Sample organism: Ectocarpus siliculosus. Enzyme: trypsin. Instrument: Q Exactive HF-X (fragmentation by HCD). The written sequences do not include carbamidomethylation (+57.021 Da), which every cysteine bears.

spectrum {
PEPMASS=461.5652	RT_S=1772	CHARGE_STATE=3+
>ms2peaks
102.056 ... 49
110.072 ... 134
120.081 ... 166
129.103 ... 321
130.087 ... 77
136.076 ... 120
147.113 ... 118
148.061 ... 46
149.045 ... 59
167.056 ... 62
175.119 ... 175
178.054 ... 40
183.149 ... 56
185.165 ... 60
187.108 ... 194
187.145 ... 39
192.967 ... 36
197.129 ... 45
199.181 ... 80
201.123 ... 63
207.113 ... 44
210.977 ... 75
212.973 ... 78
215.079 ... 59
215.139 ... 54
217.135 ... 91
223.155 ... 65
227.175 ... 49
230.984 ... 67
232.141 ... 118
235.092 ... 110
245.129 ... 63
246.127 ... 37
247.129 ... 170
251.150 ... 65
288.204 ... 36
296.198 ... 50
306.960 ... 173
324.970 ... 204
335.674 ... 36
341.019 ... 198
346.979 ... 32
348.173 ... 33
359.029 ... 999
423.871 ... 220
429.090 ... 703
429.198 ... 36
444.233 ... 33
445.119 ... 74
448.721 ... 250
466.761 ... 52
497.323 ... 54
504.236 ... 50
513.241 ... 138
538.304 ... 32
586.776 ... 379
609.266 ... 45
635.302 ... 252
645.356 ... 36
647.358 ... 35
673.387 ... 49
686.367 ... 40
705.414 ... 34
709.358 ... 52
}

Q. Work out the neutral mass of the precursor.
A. By the relation M = (m/z − 1.00728) × 3, M is 1381.674 Da.

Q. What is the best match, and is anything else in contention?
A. LPFEPESDRHR
Estimated confidence: 0.99

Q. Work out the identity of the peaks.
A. 102.056: Imm-E | 110.072: Imm-H | 120.081: Imm-F | 175.119: y1+ | 183.149: a2+ | 335.674: y5++ | 423.871: y10+++ | 448.721: y7++ | 504.236: y8-H2O++ | 513.241: y8++ | 586.776: y9++ | 635.302: y10++